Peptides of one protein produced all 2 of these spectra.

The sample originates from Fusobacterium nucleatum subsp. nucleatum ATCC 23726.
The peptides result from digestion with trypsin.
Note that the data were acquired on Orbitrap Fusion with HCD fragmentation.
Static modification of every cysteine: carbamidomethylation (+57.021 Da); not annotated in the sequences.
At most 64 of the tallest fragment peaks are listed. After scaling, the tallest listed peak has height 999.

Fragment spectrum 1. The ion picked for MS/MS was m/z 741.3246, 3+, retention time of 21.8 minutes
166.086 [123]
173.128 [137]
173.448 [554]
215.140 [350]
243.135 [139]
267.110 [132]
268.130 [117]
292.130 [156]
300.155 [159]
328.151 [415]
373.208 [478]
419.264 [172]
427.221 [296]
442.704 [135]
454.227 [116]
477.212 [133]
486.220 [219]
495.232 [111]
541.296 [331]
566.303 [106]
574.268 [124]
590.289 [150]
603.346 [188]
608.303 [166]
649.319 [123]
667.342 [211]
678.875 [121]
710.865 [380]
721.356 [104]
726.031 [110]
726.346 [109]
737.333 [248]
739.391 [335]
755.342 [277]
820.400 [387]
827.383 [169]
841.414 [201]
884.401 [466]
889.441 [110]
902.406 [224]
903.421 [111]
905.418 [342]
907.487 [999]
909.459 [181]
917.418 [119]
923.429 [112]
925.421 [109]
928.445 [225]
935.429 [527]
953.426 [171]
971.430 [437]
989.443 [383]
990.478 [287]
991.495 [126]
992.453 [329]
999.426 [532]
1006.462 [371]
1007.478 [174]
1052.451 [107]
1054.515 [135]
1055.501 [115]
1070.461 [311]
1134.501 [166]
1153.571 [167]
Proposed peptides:
#1 EIVHEM[+15.9949]FSYADGCTM[+15.9949]SGKK, very strong
Peaks accounted for: [(215.140, "a2"), (243.135, "b2"), (419.264, "y4"), (442.704, "y8(2+)"), (486.220, "b8-H2O(2+)"), (495.232, "b8(2+)"), (566.303, "y5"), (590.289, "b5-H2O"), (603.346, "y6-CH4SO"), (608.303, "b5"), (667.342, "y6"), (737.333, "b6-H2O"), (755.342, "b6"), (820.400, "y8-CH4SO"), (827.383, "y7"), (884.401, "y8"), (902.406, "b7"), (935.429, "y9-CH4SO"), (971.430, "b8-H2O"), (989.443, "b8"), (999.426, "y9"), (1006.462, "y10-CH4SO"), (1052.451, "y10-H2O"), (1070.461, "y10"), (1134.501, "b9-H2O")]

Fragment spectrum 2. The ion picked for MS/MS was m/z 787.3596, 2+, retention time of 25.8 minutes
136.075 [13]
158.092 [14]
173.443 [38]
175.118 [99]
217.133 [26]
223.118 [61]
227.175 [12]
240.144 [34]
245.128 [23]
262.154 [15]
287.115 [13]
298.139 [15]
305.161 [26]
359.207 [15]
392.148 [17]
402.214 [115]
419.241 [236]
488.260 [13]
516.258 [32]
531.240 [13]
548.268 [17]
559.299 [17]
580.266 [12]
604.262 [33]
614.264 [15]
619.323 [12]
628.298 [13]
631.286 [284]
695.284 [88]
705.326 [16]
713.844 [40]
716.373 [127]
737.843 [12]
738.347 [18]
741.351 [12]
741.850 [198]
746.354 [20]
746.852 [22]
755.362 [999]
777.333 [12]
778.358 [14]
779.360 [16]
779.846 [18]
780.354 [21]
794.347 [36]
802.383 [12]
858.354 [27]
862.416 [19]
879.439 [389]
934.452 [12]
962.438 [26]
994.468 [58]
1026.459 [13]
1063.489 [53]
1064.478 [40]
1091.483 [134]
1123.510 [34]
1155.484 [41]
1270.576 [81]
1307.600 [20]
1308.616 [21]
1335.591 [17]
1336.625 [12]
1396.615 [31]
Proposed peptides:
#1 M[+15.9949]RFEDYPAEPFR, very strong
Peaks accounted for: [(136.075, "imm Y"), (158.092, "y1-NH3"), (175.118, "y1"), (287.115, "b2-NH3"), (298.139, "int(PAE)"), (305.161, "y2-NH3"), (392.148, "int(FED)"), (402.214, "y3-NH3"), (419.241, "y3"), (516.258, "b4-CH4SO"), (619.323, "y5"), (631.286, "b5-CH4SO"), (695.284, "b5"), (705.326, "y11-NH3(2+)"), (713.844, "y11(2+)"), (716.373, "y6"), (755.362, "precursor-CH4SO(2+)"), (778.358, "precursor-H2O(2+)"), (794.347, "b6-CH4SO"), (858.354, "b6"), (862.416, "y7-NH3"), (879.439, "y7"), (962.438, "b8-CH4SO"), (994.468, "y8"), (1091.483, "b9-CH4SO"), (1123.510, "y9"), (1155.484, "b9"), (1270.576, "y10")]

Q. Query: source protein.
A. Tyrosine phenol-lyase (tpl, Q8RHM6).

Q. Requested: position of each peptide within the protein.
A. MRFEDYPAEPFR (1-12), EIVHEMFSYADGCTMSGKK (242-260).

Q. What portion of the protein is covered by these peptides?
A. Of the 460 residues in the protein, the peptides cover 31, or 7%.